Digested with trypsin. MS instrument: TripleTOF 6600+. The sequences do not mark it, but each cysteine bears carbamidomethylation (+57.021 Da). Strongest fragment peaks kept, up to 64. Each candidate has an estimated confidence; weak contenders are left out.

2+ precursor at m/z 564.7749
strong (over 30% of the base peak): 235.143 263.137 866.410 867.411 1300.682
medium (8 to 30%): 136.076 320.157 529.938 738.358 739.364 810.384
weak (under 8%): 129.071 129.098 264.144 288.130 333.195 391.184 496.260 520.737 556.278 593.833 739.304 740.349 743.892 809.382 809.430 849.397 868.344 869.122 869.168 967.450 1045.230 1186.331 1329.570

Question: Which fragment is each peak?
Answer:
b9 867.411
a2 235.143
y9 866.410
b2 263.137
immonium Y 136.076
b3 320.157
y7 738.358
y4 496.260
b9-H2O 849.397
y8 809.382

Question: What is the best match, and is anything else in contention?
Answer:
- YVGAGNAYASR | 99%